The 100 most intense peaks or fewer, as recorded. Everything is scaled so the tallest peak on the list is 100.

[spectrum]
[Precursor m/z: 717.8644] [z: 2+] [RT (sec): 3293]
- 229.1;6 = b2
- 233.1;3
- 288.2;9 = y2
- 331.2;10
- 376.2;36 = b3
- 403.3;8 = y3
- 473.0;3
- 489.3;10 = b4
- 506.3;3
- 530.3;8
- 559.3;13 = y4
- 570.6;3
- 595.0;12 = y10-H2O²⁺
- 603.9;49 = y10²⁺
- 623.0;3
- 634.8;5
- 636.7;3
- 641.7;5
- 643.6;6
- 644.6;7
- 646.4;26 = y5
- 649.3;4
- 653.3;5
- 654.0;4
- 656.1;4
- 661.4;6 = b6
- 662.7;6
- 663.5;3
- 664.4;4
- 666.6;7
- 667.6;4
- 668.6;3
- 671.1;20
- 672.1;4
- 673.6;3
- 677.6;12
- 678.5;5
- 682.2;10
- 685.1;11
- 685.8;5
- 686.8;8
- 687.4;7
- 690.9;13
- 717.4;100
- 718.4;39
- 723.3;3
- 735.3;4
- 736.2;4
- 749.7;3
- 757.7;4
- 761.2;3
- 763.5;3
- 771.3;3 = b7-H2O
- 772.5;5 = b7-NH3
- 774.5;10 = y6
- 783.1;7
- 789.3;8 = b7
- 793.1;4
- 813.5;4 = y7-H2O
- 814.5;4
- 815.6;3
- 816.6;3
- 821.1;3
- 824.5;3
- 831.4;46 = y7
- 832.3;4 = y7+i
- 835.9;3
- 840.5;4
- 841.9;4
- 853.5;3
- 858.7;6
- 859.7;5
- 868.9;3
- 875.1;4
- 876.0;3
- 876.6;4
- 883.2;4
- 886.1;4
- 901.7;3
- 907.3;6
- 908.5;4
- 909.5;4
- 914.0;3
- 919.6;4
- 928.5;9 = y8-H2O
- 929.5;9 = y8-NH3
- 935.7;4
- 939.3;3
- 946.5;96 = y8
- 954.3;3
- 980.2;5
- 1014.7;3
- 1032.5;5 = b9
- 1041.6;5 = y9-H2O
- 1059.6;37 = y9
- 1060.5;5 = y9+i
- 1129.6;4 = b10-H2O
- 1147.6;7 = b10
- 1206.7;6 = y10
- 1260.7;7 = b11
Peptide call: DLFIDGQSK(fo)DIR, probability 90%
PTMs: formylation on K9 | Calculated mass: 1433.7151 Da | Precursor mass error: -0.6 ppm | Explained intensity: 48% | Backbone bonds with an ion: 10 of 11 | Neutral mass: 1433.714 Da

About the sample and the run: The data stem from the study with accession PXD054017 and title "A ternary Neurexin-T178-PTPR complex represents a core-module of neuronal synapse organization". Organisms in this study: Mus musculus and Rattus norvegicus. Multi-epitope affinity purifications with many antibodies against synaptic proteins, using solubilized mouse brain membranes, were analysed by label-free MS to map trans-synaptic protein networks; IgG and target-knockout APs serve as negative controls. Knockdown of the tetraspanin T178B in cultured neurons tested its role in the Neurexin-T178-PTPR core module. The sample: material: brain membrane fraction; treatment: affinity purification with anti-NRX1A; method: Orbitrap Elite, CID top10. Enzyme used for proteolysis: trypsin. Method used for fragmentation: CID. MS2 resolution: low (0.5 m/z tolerance).